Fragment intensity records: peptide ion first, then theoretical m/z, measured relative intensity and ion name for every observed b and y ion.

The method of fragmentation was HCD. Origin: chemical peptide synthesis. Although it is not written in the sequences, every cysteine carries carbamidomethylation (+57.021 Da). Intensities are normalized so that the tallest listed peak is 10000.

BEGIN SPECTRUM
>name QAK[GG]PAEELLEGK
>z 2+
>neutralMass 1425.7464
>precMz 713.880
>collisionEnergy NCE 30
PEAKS
147.113   800 y1, 200.103   400 b2, 204.134   2100 y2, 333.177   1600 y3,
442.241   3201 b3, 446.261   900 y4, 493.264   500 y9 2+, 559.345   700 y5,
614.333   1700 y10 2+, 688.388   600 y6, 817.430   600 y7, 888.467   600 y8,
985.520   10000 y9, 1227.658   400 y10
END SPECTRUM

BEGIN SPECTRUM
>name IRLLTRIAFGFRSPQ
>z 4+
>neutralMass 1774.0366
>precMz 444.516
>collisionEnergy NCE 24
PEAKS
147.076   900 y1, 244.129   700 y2, 313.215   600 b8 3+, 317.669   200 y5 2+,
362.238   200 b9 3+, 377.258   400 b6 2+, 383.277   300 b3, 433.800   500 b7 2+,
469.319   9302 b8 2+, 482.302   3301 b12 3+, 487.262   900 y4, 511.312   10000 b13 3+,
542.853   3799 b9 2+, 543.663   800 b14 3+, 571.364   5400 b10 2+, 634.331   400 y5,
691.352   400 y6
END SPECTRUM

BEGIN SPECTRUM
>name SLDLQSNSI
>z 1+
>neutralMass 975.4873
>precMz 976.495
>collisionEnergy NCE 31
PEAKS
201.123   3301 b2, 219.134   400 y2, 316.150   10000 b3, 333.177   300 y3,
420.209   200 y4, 429.234   2300 b4, 548.267   600 y5, 557.293   900 b5,
644.325   900 b6, 758.368   200 b7, 845.400   200 b8
END SPECTRUM

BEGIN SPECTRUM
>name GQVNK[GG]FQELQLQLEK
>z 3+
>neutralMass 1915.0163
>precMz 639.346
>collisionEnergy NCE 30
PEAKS
147.113   1600 y1, 186.087   10000 b2, 259.153   100 y4 2+, 285.156   1300 b3,
379.724   100 y6 2+, 389.239   2700 y3, 394.706   300 b6 2+, 399.199   400 b4,
436.266   200 y7 2+, 458.735   100 b7 2+, 517.298   2200 y4, 523.257   900 b8 2+,
579.799   200 b9 2+, 630.382   5498 y5, 641.337   1100 b5, 643.828   200 b10 2+,
700.370   200 b11 2+, 758.441   6099 y6, 759.420   3501 y11 2+, 764.399   200 b12 2+,
788.405   1000 b6, 816.441   2100 y12 2+, 865.975   1500 y13 2+, 871.525   4399 y7,
916.464   500 b7, 1000.567   3899 y8, 1045.506   800 b8, 1128.626   1899 y9,
1158.590   300 b9, 1275.694   1500 y10
END SPECTRUM

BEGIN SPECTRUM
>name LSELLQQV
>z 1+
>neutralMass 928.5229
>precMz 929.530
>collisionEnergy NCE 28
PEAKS
201.123   1100 b2, 246.145   2900 y2, 330.166   8501 b3, 374.203   2300 y3,
443.250   10000 b4, 487.287   1300 y4, 556.334   3301 b5, 684.393   3501 b6,
812.451   2600 b7
END SPECTRUM

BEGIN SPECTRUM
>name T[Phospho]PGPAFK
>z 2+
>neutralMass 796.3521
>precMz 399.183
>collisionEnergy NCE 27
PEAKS
147.113   2000 y1, 231.639   400 y4 2+, 279.074   300 b2, 294.181   1500 y2,
308.676   10000 y6 2+, 365.218   500 y3, 462.271   6099 y4, 519.293   4600 y5,
616.345   8901 y6
END SPECTRUM

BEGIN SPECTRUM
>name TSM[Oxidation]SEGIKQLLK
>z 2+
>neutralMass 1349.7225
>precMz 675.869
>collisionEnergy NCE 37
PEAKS
147.113   10000 y1, 189.087   4600 b2, 260.197   6099 y2, 336.122   1500 b3,
373.281   2500 y3, 400.274   500 y7 2+, 423.154   500 b4, 464.795   600 y8 2+,
501.340   3401 y4, 508.311   1500 y9 2+, 552.197   500 b5, 581.829   1200 y10 2+,
609.218   500 b6, 625.345   1899 y11 2+, 629.434   5601 y5, 722.303   500 b7,
742.519   1100 y6, 799.540   7002 y7, 850.398   300 b8, 928.583   2500 y8,
978.456   1200 b9, 1015.615   6299 y9, 1091.540   700 b10, 1162.650   400 y10
END SPECTRUM

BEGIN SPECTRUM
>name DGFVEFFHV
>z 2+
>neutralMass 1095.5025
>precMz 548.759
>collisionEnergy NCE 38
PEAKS
173.056   1000 b2, 255.145   10000 y2, 320.124   2100 b3, 402.214   2000 y3,
549.282   1200 y4, 678.325   2000 y5, 777.393   1300 y6
END SPECTRUM